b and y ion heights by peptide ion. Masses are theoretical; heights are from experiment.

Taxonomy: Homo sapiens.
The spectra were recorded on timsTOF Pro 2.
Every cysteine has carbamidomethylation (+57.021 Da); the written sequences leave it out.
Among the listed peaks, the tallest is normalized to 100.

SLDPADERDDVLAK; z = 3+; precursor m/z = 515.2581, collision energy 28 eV
316.15	56	b3
331.23	37	y3
430.30	39	y4
473.25	59	y8²⁺
566.29	32	y10²⁺
614.81	100	y11²⁺
663.81	32	b12²⁺
672.33	14	y12²⁺

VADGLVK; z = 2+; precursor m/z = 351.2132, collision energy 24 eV
246.18	15	y2
286.14	14	b3
343.16	27	b4
359.27	18	y3
416.29	31	y4
456.25	11	b5
531.31	33	y5
602.35	100	y6

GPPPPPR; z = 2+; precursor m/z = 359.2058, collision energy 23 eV
252.13	16	b3
272.17	8	y2
349.19	7	b4
369.22	36	y3
466.28	67	y4
563.33	100	y5

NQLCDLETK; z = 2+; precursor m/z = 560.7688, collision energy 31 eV
243.11	100	b2
248.16	86	y2
356.19	76	b3
377.20	58	y3
490.29	86	y4
516.22	100	b4
765.34	72	y6
878.43	86	y7
974.42	40	b8

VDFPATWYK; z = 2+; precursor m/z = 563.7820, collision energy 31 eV
215.10	60	b2
310.18	26	y2
362.17	21	b3
459.22	48	b4
496.26	42	y3
597.30	49	y4
668.34	46	y5
765.39	100	y6
912.46	36	y7
1027.49	11	y8

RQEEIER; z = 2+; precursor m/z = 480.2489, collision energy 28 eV
304.16	49	y2
414.21	43	b3
417.25	56	y3
543.25	76	b4
546.29	50	y4
656.34	100	b5
675.33	31	y5
785.38	67	b6
803.39	99	y6

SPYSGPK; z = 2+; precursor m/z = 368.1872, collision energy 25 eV
244.17	20	y2
301.19	33	y3
348.16	33	b3
388.22	100	y4
435.19	39	b4
492.21	4	b5
551.28	94	y5
648.34	78	y6

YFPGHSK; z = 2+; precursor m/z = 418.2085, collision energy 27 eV
234.14	7	y2
371.20	23	y3
428.23	12	y4
465.21	8	b4
525.28	100	y5
672.35	14	y6
689.30	2	b6